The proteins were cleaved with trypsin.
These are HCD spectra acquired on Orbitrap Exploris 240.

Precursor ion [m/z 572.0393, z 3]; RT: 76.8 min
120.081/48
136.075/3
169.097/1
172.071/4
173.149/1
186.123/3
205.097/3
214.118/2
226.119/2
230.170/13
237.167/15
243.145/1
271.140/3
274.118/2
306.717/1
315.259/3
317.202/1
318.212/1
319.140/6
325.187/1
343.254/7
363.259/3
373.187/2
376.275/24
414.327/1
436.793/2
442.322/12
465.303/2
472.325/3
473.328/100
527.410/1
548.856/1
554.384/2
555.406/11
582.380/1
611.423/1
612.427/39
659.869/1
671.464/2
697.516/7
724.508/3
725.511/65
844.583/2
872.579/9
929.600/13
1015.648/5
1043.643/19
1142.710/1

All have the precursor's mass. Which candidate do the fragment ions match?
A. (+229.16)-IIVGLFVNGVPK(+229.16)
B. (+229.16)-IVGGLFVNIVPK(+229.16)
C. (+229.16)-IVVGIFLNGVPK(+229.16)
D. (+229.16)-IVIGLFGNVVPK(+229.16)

Option D, (+229.16)-IVIGLFGNVVPK(+229.16). b and y ion matches: 9 for A, 6 for B, 6 for C and 13 for D.

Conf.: almost certain
What each peak is: 376.275 [y1 +K(+229.16)], 473.328 [y2 +P], 237.167 [y2²⁺], 671.464 [y4 +VV], 343.254 [b1 +(+229.16)-I], 442.322 [b2 +V], 555.406 [b3 +I], 612.427 [b4 +G], 725.511 [b5 +L], 872.579 [b6 +F], 929.600 [b7 +G], 1043.643 [b8 +N], 1142.710 [b9 +V], 554.384 [y3-H2O], 315.259 [a1], 414.327 [a2], 527.410 [a3], 697.516 [a5], 844.583 [a6], 1015.648 [a8], 172.071 [GN internal], 186.123 [NV-CO internal], 205.097 [FG internal], 214.118 [NV internal], 271.140 [GNV internal], 319.140 [FGN internal], 120.081 [immonium F], 230.170 [cleaved tag]